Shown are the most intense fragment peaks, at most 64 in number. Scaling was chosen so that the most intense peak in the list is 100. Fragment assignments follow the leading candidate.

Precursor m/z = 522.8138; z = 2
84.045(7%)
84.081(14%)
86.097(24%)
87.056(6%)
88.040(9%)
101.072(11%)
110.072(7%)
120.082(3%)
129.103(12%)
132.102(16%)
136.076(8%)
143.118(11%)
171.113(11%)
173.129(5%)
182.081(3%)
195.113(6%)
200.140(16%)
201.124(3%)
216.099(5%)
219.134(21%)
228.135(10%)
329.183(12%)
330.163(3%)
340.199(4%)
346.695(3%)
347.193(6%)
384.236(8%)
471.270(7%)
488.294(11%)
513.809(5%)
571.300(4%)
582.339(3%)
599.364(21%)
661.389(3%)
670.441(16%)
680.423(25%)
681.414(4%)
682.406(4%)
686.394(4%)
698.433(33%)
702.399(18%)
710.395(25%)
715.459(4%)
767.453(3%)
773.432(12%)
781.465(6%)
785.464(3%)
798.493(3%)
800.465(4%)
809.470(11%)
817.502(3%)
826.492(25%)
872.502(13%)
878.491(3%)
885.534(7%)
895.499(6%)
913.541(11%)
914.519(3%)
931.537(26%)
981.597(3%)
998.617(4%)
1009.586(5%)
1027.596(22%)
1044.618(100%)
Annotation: 84.05 imm. Q-NH3 | 84.08 imm. K-NH3 | 86.10 imm. L/I | 87.06 a1 | 101.07 imm. Q | 132.10 y1 | 200.14 a2 | 201.12 y2-H2O | 216.10 internal QS | 219.13 y2 | 228.14 b2 | 329.18 y3-H2O | 330.16 y3-NH3 | 347.19 y3 | 384.24 b3 | 471.27 b4 | 513.81 precursor-H2O²⁺ | 582.34 b5-NH3 | 599.36 b5 | 661.39 y6 | 670.44 a6 | 680.42 b6-H2O | 698.43 b6 | 798.49 a7 | 800.47 y7-NH3 | 809.47 b7-NH3 | 826.49 b7 | 913.54 y8-NH3 | 1044.62 precursor
Best hit: NLRSKVQSL, probability 99%
Molecular formula: C44H81N15O14 | Calculated mass: 1043.6087 Da | Precursor mass error: +4.1 ppm | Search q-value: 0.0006 | Protein: Exostosin-1 (EXT1, Q16394) | Protein positions: 173-181 | Taxon: Homo sapiens | Neutral mass: 1043.613 Da

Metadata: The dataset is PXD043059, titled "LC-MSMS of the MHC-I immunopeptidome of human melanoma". Species: Homo sapiens. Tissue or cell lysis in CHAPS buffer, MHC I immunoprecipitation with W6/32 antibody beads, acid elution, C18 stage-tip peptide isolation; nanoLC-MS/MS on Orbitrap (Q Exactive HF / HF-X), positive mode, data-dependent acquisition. The sample: extract: MHC class I immunoprecipitated peptides. The samples were not digested with a protease.